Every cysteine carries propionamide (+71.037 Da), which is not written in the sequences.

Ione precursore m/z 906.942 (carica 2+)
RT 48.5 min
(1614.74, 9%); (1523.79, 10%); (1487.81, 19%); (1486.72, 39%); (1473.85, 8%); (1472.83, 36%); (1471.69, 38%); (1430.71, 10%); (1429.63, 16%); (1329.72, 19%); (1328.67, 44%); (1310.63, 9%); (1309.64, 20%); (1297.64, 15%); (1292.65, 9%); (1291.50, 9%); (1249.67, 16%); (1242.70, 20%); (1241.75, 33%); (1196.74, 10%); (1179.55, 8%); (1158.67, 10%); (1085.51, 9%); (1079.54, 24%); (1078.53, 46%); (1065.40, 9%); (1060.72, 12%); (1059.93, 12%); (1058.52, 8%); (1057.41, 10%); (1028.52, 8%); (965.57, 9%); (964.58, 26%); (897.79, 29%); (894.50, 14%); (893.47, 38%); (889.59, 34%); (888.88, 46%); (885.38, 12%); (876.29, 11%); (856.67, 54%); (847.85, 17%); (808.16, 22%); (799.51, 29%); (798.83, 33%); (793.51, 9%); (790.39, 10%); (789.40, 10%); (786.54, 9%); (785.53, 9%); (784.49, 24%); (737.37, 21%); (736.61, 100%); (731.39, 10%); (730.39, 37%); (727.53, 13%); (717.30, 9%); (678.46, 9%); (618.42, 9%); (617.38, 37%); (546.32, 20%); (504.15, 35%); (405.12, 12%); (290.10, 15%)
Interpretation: TPQGTSYNAYLIVDDR
Certainty: 99%
Monoisotopic mass: 1811.8690 Da; Share of listed intensity explained: 52%; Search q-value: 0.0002; Observed mass: 1811.869 Da; Order taken from the database: D15-R16
Fragment assignments: 290.10 = y(2) +DR | 405.12 = y(3) +D | 504.15 = y(4) +V | 617.38 = y(5) +I | 730.39 = y(6) +L | 893.47 = y(7) +Y | 964.58 = y(8) +A | 1078.53 = y(9) +N | 1241.75 = y(10) +Y | 1328.67 = y(11) +S | 1429.63 = y(12) +T | 1486.72 = y(13) +G | 1614.74 = y(14) +Q | 808.16 = y(14)^2 | 856.67 = y(15)^2 +P | 1309.64 = b(12) | 1523.79 = b(14) +VD | 717.30 = b(7)-H2O | 1065.40 = b(10)-H2O | 1179.55 = b(11)-NH3 | 897.79 = parent-H2O^2 | 618.42 = y(5) isotope | 731.39 = y(6) isotope | 894.50 = y(7) isotope | 965.57 = y(8) isotope | 1079.54 = y(9) isotope | 1242.70 = y(10) isotope | 1329.72 = y(11) isotope | 1430.71 = y(12) isotope | 1487.81 = y(13) isotope

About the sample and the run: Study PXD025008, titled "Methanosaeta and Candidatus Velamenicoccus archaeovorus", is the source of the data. Recorded for this sample: run type: fraction series; organism: Methanosaeta and Candidatus Velamenicoccus archaeovorus (enrichment culture); material: cells; medium: methanogenic medium with limonene as carbon source; extract: 10 000 S pellet (10kS cells); fraction: gel slice 02. The proteins were cleaved with trypsin. Fragmentation by CID; spectra measured on LTQ Orbitrap Velos. MS2 resolution: low (0.5 m/z tolerance).